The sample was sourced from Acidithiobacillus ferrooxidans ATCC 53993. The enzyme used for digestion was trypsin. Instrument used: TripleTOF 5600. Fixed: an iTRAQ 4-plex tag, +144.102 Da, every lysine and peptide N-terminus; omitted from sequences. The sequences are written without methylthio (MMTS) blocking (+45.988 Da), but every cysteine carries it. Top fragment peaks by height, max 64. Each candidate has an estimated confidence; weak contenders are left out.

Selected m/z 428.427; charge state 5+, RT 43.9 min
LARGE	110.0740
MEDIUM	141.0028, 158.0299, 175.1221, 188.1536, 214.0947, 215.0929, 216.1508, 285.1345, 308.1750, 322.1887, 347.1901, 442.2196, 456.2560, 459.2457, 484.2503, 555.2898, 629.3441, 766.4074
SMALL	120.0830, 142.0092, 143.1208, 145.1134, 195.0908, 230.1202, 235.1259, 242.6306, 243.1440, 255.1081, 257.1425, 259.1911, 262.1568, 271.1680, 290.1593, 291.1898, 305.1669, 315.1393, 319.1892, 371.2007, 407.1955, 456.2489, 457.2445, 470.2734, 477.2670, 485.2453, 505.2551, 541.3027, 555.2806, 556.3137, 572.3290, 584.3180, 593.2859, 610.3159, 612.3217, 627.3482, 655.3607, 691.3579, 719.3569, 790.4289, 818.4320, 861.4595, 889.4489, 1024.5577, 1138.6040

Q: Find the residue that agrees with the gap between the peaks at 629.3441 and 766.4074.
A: The gap is 137.0633, which matches histidine (H), residue mass 137.0589.

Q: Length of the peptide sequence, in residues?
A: It contains 17 residues.

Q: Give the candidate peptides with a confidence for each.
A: {"AMHAVVDRNPHHGIHFR": "firm"}

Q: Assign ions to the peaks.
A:
110.0740,imm. H
120.0830,imm. F
175.1221,y1
188.1536,a1
195.0908,internal-HG
216.1508,b1
242.6306,b3^2
257.1425,internal-HF-CO
285.1345,internal-HF
305.1669,y2-NH3
308.1750,internal-HAV
319.1892,a2
322.1887,y2
347.1901,b2
442.2196,y3-NH3
456.2489,a3
459.2457,y3
470.2734,internal-VVDR
484.2503,b3
555.2806,b4
572.3290,y4
612.3217,y5-NH3
629.3441,y5
766.4074,y6
1024.5577,b8
1138.6040,b9

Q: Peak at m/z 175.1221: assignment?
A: For m/z 175.1221, the assignment is y1: the last residue (R), charge 1+.

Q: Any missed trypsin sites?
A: Count: 1. Location: after R8.

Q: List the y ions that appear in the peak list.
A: y1, y2, y3, y4, y5 and y6.